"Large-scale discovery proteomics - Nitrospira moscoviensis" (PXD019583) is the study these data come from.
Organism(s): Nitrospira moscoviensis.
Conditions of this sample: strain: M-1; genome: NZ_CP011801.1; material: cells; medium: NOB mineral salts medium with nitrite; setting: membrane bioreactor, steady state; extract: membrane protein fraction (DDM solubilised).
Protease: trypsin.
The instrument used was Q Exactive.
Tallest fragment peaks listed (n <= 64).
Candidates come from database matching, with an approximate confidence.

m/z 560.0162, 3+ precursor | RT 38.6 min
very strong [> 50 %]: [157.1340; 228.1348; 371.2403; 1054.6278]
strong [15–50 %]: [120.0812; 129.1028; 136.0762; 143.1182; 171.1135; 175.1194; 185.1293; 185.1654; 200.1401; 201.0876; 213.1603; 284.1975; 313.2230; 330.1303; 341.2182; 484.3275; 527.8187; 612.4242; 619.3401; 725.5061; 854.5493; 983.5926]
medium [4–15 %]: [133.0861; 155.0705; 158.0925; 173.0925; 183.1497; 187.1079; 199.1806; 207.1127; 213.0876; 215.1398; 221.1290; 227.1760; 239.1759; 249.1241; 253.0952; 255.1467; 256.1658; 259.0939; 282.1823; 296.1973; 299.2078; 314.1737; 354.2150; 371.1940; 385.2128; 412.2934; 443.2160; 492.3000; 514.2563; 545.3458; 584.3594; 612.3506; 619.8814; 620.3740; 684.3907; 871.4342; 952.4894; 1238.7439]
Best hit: GGILVAIAEELKIPVR
Confidence in the match: almost certain
Modified residues: none | Molecular formula: C77H136N20O21 | Mass error: +4.7 ppm | Explained intensity: 73% | Bonds covered: 12 of 15 | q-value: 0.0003 | Protein match: Signal recognition particle receptor FtsY (ftsY, A0A0K2GIP2) | Taxon: Nitrospira moscoviensis
Peak assignments:
int. GI-CO 143.1182
int. AI-CO 157.1340
y1-NH3 158.0925
int. GI 171.1135
int. AE-CO 173.0925
y1 175.1194
int. AI 185.1293
int. LV-CO 185.1654
int. IL-CO 199.1806
a3 200.1401
int. AE 201.0876
int. LV 213.1603
int. IL 227.1760
b3 228.1348
int. AIA 256.1658
int. EE 259.0939
int. GIL 284.1975
a4 313.2230
int. IAE 314.1737
int. AEE 330.1303
b4 341.2182
y3-NH3 354.2150
y3 371.2403
int. AIAE 385.2128
int. IAEE 443.2160
y4 484.3275
y8++ 492.3000
y9++ 527.8187
y10++ 584.3594
y5 612.4242
y11++ 619.8814
y6 725.5061
y7 854.5493
y8 983.5926
y9 1054.6278
y11 1238.7439